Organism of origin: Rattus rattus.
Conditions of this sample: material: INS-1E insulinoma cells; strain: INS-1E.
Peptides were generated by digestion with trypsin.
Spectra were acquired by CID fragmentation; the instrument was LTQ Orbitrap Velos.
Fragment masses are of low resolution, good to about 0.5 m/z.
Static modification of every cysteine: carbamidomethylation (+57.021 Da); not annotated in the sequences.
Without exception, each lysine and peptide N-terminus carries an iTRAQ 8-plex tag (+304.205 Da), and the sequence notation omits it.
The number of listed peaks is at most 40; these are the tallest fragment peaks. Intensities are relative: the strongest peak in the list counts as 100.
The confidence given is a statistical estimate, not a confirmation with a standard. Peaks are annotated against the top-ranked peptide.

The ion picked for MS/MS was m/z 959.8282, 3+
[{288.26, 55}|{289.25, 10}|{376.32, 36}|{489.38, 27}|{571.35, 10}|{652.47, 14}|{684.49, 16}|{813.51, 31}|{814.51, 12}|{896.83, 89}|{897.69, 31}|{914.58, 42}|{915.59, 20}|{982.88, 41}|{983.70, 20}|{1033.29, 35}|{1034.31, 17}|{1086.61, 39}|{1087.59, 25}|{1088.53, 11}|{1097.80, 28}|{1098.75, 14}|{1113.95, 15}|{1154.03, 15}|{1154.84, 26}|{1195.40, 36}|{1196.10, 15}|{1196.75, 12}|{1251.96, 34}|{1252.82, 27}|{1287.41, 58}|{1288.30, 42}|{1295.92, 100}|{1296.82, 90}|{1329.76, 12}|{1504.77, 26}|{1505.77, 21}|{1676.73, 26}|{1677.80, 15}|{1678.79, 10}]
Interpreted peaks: 288.26: y2 | 571.35: y5 | 684.49: y6 | 813.51: y7 | 896.83: y15^2 | 982.88: y17^2 | 1113.95: y19^2 | 1195.40: y20^2 | 1251.96: y21^2 | 376.32: b1 | 489.38: b2 | 652.47: b3 | 914.58: b5 | 1086.61: b7 | 1033.29: b15^2 | 1097.80: b16^2 | 1154.03: b17^2 | 1295.92: b20^2 | 1329.76: y11-17 | 814.51: y7 iso1 | 915.59: b5 iso1 | 1087.59: b7 iso1
Ranking: {"AIYFDGDFGQIVRYDEIPADLR": 0.90}
Monoisotopic mass: 2876.4652 Da; Mass error: -0.8 ppm; Matched intensity: 61%; Bonds covered: 9 of 21; Protein: Elongation factor G, mitochondrial (Gfm1, Q07803); Position in protein: 223-244; Neutral mass: 2876.463 Da; Order not shown by the fragments: F4-D5, G6-D7, F8-D15, P18-D20, L21-R22